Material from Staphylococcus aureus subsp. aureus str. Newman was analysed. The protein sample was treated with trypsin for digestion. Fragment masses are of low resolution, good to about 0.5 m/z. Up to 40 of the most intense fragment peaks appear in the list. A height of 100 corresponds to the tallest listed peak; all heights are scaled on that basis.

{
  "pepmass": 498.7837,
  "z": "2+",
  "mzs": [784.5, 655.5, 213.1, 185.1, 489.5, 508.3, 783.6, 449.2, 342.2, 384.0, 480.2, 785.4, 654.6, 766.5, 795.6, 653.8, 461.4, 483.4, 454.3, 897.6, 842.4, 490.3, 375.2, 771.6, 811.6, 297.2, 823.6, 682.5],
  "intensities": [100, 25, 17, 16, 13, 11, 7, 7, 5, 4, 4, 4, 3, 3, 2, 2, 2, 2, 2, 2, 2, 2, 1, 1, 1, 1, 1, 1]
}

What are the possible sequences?
1) VIEFPNAAK[Label:13C(6)15N(2)]: near certain

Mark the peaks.
784.5 → y7
655.5 → y6
213.1 → b2
185.1 → a2
489.5 → b4
508.3 → y5
449.2 → y8^2+
342.2 → b3
785.4 → y7 isotope
766.5 → y7-H2O
297.2 → y3

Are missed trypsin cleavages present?
No, none.

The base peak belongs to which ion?
That's y7 at m/z 784.5, in other words the last 7 residues (EFPNAAK), charge 1+.

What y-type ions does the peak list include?
y3, y5, y6, y7 and y8.